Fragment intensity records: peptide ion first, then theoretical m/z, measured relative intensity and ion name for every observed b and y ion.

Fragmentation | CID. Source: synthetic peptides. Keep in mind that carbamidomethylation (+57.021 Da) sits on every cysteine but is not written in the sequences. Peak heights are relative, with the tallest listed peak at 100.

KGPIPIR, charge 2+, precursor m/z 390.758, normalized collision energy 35
175.119=6 (y1)
186.124=4 (b2)
298.200=26 (y5^2+)
385.256=22 (y3)
396.261=2 (b4)
498.340=2 (y4)
595.393=29 (y5)
606.397=6 (b6)
652.414=100 (y6)

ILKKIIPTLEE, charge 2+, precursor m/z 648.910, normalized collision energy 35
227.175=4 (b2)
277.103=2 (y2)
355.270=3 (b3)
390.187=3 (y3)
454.321=4 (b8^2+)
471.779=1 (y8^2+)
483.365=14 (b4)
491.235=2 (y4)
510.863=10 (b9^2+)
535.826=19 (y9^2+)
575.384=89 (b10^2+)
588.288=99 (y5)
592.368=12 (y10^2+)
596.449=23 (b5)
701.372=20 (y6)
709.533=100 (b6)
806.586=3 (b7)
814.456=2 (y7)
907.634=8 (b8)
942.551=11 (y8)
1020.718=23 (b9)
1070.646=12 (y9)
1149.760=4 (b10)

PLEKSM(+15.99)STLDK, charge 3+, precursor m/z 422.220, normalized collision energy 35
147.113=10 (y1)
211.144=12 (b2)
262.140=4 (y2)
340.187=4 (b3)
351.678=1 (b6^2+)
355.673=11 (y6^2+)
375.224=4 (y3)
395.194=10 (b7^2+)
399.189=6 (y7^2+)
445.718=17 (b8^2+)
463.237=12 (y8^2+)
468.282=3 (b4)
476.271=3 (y4)
502.260=4 (b9^2+)
527.758=100 (y9^2+)
555.314=5 (b5)
559.774=55 (b10^2+)
563.304=7 (y5)
584.300=63 (y10^2+)
702.349=1 (b6)
710.339=2 (y6)
797.371=7 (y7)
890.429=2 (b8)

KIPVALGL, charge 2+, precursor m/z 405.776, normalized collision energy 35
132.102=9 (y1)
189.123=53 (y2)
242.186=44 (b2)
302.207=24 (y3)
311.718=3 (b6^2+)
339.239=4 (b3)
340.229=17 (b7^2+)
373.245=21 (y4)
438.307=25 (b4)
472.313=7 (y5)
509.345=31 (b5)
569.366=97 (y6)
622.429=100 (b6)
679.450=40 (b7)

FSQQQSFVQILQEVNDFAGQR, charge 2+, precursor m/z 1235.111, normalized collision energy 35
360.199=5 (y3)
431.236=8 (y4)
491.225=4 (b4)
578.305=35 (y5)
619.283=12 (b5)
693.331=11 (y6)
706.315=7 (b6)
807.374=59 (y7)
853.384=4 (b7)
882.457=2 (y15^2+)
906.443=48 (y8)
952.452=28 (b8)
1035.485=80 (y9)
1054.032=7 (y18^2+)
1080.511=17 (b9)
1118.061=9 (y19^2+)
1161.577=5 (y20^2+)
1163.544=56 (y10)
1193.595=74 (b10)
1276.628=100 (y11)
1306.679=35 (b11)
1389.712=34 (y12)
1434.738=26 (b12)
1517.771=81 (y13)
1563.780=13 (b13)
1616.839=33 (y14)
1662.849=10 (b14)
1763.907=11 (y15)
1850.940=10 (y16)
1891.918=10 (b16)
1978.998=2 (y17)

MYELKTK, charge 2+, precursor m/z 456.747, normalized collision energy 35
147.113=2 (y1)
248.160=6 (y2)
295.111=25 (b2)
376.255=8 (y3)
391.226=15 (y6^2+)
424.154=22 (b3)
489.340=27 (y4)
537.238=5 (b4)
618.382=100 (y5)
665.333=2 (b5)
766.380=5 (b6)
781.445=52 (y6)

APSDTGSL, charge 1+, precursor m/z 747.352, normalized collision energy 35
256.129=9 (b3)
276.155=2 (y3)
371.156=66 (b4)
377.203=7 (y4)
472.204=80 (b5)
492.230=15 (y5)
529.225=63 (b6)
579.262=17 (y6)
616.257=100 (b7)
676.315=45 (y7)

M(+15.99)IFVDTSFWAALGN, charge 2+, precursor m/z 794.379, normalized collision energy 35
261.127=18 (b2)
374.203=25 (y4)
408.195=26 (b3)
445.241=37 (y5)
507.264=45 (b4)
622.291=32 (b5)
631.320=62 (y6)
723.338=75 (b6)
778.388=32 (y7)
810.370=17 (b7)
865.420=28 (y8)
957.439=58 (b8)
966.468=23 (y9)
1081.495=32 (y10)
1143.518=89 (b9)
1180.563=12 (y11)
1214.555=95 (b10)
1327.632=100 (y12)

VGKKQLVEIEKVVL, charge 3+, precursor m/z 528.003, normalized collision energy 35
231.170=7 (y2)
271.176=2 (b5^2+)
285.192=3 (b3)
327.719=4 (b6^2+)
350.734=5 (y6^2+)
377.253=38 (b7^2+)
413.287=2 (b4)
415.255=2 (y7^2+)
441.774=27 (b8^2+)
458.334=6 (y4)
498.316=18 (b9^2+)
541.346=3 (b5)
562.837=10 (b10^2+)
587.376=20 (y5)
626.885=27 (b11^2+)
649.408=4 (y11^2+)
654.430=21 (b6)
676.419=70 (b12^2+)
700.460=26 (y6)
713.456=5 (y12^2+)
725.953=100 (b13^2+)
741.966=11 (y13^2+)
753.498=11 (b7)
829.503=32 (y7)
882.541=4 (b8)
928.571=2 (y8)

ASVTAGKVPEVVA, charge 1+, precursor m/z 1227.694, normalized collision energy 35
487.251=2 (b6)
514.287=2 (y5)
613.356=2 (y6)
615.346=14 (b7)
714.414=100 (b8)
741.451=1 (y7)
798.472=4 (y8)
811.467=1 (b9)
869.509=1 (y9)
940.510=7 (b10)
970.557=3 (y10)
1039.578=37 (b11)
1069.625=2 (y11)
1138.647=50 (b12)
1156.657=2 (y12)

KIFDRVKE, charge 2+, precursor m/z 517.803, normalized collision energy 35
242.186=6 (b2)
276.155=5 (y2)
375.224=2 (y3)
380.229=1 (b6^2+)
389.255=2 (b3)
397.214=3 (y6^2+)
444.277=100 (b7^2+)
453.756=21 (y7^2+)
504.282=14 (b4)
531.325=18 (y4)
646.352=26 (y5)
660.383=3 (b5)
759.451=19 (b6)
793.420=65 (y6)
887.546=2 (b7)
906.504=36 (y7)

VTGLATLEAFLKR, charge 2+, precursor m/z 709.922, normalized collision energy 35
258.145=5 (b3)
303.214=8 (y2)
371.229=7 (b4)
416.298=12 (y3)
438.769=5 (y7^2+)
442.266=7 (b5)
489.293=5 (y8^2+)
524.811=34 (y9^2+)
543.314=6 (b6)
563.366=24 (y4)
581.353=13 (y10^2+)
609.864=83 (y11^2+)
634.404=52 (y5)
656.398=8 (b7)
660.388=51 (y12^2+)
763.446=79 (y6)
785.440=35 (b8)
856.477=5 (b9)
876.530=52 (y7)
977.578=100 (y8)
1003.546=5 (b10)
1048.615=90 (y9)
1116.630=5 (b11)
1161.699=2 (y10)
1218.720=14 (y11)
1244.725=3 (b12)

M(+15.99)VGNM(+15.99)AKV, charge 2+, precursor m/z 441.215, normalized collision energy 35
246.181=9 (y2)
247.111=23 (b2)
304.133=4 (b3)
317.218=6 (y3)
367.697=3 (y7^2+)
382.675=19 (b7^2+)
418.175=8 (b4)
464.254=4 (y4)
565.211=5 (b5)
578.297=8 (y5)
635.318=100 (y6)
636.248=54 (b6)
734.387=5 (y7)
764.343=5 (b7)

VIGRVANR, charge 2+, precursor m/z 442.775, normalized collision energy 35
175.119=73 (y1)
213.160=23 (b2)
213.645=14 (b4^2+)
270.181=5 (b3)
289.162=14 (y2)
298.698=32 (b6^2+)
308.188=5 (y5^2+)
336.699=27 (y6^2+)
355.719=9 (b7^2+)
360.199=27 (y3)
393.241=36 (y7^2+)
426.282=95 (b4)
459.267=55 (y4)
525.351=5 (b5)
596.388=23 (b6)
672.390=9 (y6)
710.431=100 (b7)
785.474=14 (y7)